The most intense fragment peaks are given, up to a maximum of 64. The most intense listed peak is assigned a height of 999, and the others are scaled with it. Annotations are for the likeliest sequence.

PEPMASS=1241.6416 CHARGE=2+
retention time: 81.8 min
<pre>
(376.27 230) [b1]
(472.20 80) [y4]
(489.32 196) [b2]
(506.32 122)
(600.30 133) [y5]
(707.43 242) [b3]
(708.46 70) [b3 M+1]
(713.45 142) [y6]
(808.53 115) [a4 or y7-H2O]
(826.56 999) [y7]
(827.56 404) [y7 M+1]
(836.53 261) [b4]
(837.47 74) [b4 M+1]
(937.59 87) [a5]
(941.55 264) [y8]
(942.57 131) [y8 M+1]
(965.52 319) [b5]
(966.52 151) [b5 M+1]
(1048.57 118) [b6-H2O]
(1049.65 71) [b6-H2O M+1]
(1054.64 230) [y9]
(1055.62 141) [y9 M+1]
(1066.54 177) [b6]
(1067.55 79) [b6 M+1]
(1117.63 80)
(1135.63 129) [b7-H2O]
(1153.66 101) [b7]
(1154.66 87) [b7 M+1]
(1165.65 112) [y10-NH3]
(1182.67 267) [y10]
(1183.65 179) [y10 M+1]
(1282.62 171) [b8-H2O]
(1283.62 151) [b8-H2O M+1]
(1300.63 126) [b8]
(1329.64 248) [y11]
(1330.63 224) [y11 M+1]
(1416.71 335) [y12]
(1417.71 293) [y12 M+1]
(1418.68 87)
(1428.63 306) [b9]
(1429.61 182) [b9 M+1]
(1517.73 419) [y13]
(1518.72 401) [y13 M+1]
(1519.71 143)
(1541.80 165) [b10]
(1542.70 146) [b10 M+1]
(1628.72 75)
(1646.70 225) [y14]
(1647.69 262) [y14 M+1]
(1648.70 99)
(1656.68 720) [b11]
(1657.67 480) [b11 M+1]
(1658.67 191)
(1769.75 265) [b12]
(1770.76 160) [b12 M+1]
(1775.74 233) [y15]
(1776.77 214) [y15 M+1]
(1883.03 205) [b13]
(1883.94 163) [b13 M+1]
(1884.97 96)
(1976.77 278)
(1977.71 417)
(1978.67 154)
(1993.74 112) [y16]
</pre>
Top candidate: (itraq8)-ALW(diox)EETSFQLDLLQAEPR, probability 0.90
Modifications: an iTRAQ 8-plex tag on the N-terminus and dioxidation on W3
Monoisotopic mass: 2481.2694 Da
Error: -0.3 ppm
Observed mass: 2481.269 Da

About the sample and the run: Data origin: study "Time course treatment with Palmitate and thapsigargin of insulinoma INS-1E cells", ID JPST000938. Taxonomy: Rattus rattus. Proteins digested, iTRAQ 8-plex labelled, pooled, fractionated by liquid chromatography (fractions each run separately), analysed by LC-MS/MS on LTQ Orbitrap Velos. Recorded for this sample: material: INS-1E insulinoma cells; strain: INS-1E. Proteins were digested with trypsin. Instrument: LTQ Orbitrap Velos; fragmentation: CID. The fragment scans are low resolution (about ±0.5 m/z).